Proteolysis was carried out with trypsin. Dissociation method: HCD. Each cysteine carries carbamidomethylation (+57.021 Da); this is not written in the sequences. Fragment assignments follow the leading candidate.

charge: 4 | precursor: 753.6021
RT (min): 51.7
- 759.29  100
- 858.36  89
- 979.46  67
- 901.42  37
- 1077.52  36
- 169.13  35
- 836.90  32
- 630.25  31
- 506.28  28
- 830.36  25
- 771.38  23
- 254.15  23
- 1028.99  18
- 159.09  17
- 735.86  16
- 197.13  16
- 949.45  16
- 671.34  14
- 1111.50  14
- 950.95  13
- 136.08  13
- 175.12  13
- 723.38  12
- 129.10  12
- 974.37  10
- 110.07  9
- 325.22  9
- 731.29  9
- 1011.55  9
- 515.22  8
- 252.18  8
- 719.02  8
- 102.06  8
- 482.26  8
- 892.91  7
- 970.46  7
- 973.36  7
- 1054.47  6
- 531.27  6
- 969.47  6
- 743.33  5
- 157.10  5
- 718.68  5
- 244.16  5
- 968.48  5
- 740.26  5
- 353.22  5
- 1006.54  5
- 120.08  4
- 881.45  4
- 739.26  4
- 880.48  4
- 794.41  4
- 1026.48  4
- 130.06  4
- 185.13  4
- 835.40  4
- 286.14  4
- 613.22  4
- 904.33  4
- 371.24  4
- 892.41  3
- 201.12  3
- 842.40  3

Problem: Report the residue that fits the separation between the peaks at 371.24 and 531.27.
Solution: The difference is 160.03, which corresponds to cysteine (C) with carbamidomethylation, residue mass 160.03.

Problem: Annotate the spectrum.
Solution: y1 +R (175.12), y3 +PV (371.24), y4 +C (531.27), y8 (1011.55), y8²⁺ (506.28), y11²⁺ +NTD (671.34), y12²⁺ +E (735.86), y13²⁺ +A (771.38), y14²⁺ +M (836.90), y15²⁺ +E (901.42), y16²⁺ +V (950.95), y17²⁺ +G (979.46), y18²⁺ +V (1028.99), y19²⁺ +P (1077.52), y19³⁺ (718.68), b4 (515.22), b5 +D (630.25), b6 +E (759.29), b7 +V (858.36), b9 +PV (1054.47), b10 +G (1111.50), y7-NH3 (880.48), y15-H2O²⁺ (892.41), y15-NH3²⁺ (892.91), y17-H2O²⁺ (970.46), b5-NH3 (613.22), a6 (731.29), a7 (830.36), a9 (1026.48), internal-VG-CO (129.10), internal-VG (157.10), internal-VP-CO (169.13), internal-VP (197.13), internal-PVG (254.15), internal-GVE (286.14), internal-VPVG (353.22), internal-PVGVE (482.26), immonium E (102.06), y19³⁺ iso1 (719.02)

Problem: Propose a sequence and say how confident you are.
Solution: RNEDDEVPVGVEMAENTDNPLRCPVR (0.99)

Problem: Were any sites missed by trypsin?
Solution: 2 (after R1 and R22).

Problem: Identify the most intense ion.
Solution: The ion b6 accounts for m/z 759.29: the first 6 residues (RNEDDE), charge 1+.

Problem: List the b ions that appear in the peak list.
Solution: b4, b5, b6, b7, b9 and b10.

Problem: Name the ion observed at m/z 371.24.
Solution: The signal at m/z 371.24 corresponds to y3, namely the last 3 residues (PVR), charge 1+.